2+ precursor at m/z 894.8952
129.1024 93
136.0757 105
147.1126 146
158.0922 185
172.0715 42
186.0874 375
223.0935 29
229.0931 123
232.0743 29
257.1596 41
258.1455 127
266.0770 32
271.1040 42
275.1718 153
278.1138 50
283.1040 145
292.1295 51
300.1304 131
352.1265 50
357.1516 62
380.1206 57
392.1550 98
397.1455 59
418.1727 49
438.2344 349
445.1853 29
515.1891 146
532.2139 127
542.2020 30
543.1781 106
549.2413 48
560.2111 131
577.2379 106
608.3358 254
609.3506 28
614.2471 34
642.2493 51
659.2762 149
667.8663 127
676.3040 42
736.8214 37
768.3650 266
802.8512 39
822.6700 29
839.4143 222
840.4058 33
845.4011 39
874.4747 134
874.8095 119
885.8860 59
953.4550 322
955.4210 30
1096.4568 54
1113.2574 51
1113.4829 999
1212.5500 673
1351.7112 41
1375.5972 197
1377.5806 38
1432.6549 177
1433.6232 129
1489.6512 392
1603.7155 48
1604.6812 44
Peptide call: NANGGYVC[Carbamidomethyl]NAC[Carbamidomethyl]GLYQK
Conf.: 99%
Runners-up: n/a
Mods: carbamidomethylation on C8 and carbamidomethylation on C11; Calculated mass: 1787.7719 Da; Precursor error: +2.2 ppm; Cleavages seen: 13 of 15; Protein match: Zinc finger transcription factor Trps1 (TRPS1, Q9UHF7); Position in protein: 910-925; Species: Homo sapiens; Observed mass: 1787.776 Da; Order taken from the database: N1-A2, G12-L13
Peaks accounted for:
1113.4829  y9
1212.5500  y10
1489.6512  y13
186.0874  b2
438.2344  y3
953.4550  y8
768.3650  y6
608.3358  y5
839.4143  y7
1375.5972  y11
158.0922  a2
275.1718  y2
659.2762  b7-NH3
147.1126  y1
283.1040  b3-NH3
300.1304  b3
560.2111  b6-NH3
258.1455  y2-NH3
229.0931  int NGG
577.2379  b6
136.0757  imm Y
392.1550  int NGGY
129.1024  y1-H2O
357.1516  b4
397.1455  b5-NH3
885.8860  precursor-H2O²⁺
1096.4568  y9-NH3
292.1295  int YQ
278.1138  int GGY
1603.7155  y14
549.2413  a6
172.0715  int NG
676.3040  b7
257.1596  y2-H2O
736.8214  y13-NH3²⁺
445.1853  int VC[Carbamidomethyl]NA
232.0743  int AC[Carbamidomethyl]

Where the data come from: Source species: Homo sapiens. Sample conditions: strain: U2OS; treatment: hydroxyurea; time: 2 h; extract: His10-SUMO-2 conjugate purification (denaturing). Digestion of the proteins employed trypsin. Tandem mass spectra were obtained by HCD.